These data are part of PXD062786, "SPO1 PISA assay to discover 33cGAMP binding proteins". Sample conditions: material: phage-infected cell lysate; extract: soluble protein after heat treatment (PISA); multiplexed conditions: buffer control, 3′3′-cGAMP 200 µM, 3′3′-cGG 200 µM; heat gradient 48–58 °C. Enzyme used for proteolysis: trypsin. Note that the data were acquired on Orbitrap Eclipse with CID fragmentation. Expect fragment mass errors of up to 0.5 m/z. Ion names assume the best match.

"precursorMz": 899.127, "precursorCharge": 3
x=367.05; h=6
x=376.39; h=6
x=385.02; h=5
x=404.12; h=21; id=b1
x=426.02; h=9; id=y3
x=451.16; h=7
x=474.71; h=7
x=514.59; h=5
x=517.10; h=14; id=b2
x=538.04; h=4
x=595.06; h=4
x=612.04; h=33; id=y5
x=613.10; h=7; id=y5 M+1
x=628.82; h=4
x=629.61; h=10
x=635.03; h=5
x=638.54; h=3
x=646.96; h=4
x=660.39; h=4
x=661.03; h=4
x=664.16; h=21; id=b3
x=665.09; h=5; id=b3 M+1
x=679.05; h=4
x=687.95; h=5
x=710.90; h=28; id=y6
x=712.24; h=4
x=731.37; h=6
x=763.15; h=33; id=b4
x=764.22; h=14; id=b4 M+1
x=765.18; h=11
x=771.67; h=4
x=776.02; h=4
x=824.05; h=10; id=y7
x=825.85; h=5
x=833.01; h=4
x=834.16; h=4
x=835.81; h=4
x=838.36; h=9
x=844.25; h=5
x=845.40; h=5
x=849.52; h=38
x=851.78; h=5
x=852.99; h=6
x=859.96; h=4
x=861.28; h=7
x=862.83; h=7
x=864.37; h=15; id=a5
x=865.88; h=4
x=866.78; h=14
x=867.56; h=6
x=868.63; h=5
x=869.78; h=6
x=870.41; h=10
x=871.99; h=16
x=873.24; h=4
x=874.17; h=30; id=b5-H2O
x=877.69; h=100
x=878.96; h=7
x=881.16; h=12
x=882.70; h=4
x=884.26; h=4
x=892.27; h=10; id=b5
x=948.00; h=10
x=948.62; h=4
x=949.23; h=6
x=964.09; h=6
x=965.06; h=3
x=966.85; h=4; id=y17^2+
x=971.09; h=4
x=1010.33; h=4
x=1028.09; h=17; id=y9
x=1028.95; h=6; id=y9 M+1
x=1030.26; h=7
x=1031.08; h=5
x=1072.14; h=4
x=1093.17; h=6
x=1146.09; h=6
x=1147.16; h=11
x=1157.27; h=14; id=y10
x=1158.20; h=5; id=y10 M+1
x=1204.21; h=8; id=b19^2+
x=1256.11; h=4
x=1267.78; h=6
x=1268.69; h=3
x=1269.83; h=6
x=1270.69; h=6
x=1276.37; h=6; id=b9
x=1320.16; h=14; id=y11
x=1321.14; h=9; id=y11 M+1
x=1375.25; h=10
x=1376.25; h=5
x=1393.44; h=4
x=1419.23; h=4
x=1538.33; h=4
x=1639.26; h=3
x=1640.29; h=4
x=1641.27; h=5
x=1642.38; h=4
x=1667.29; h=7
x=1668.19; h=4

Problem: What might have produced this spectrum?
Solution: (+304.21)-VIFVEPGTEVYEGM(+15.99)IVGEHNR (near certain, 99%)

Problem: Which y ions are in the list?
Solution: y3, y5, y6, y7, y9, y10, y11 and y17.

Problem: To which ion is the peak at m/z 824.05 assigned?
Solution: Peak at m/z 824.05, assigned y7: the last 7 residues (IVGEHNR), charge 1+.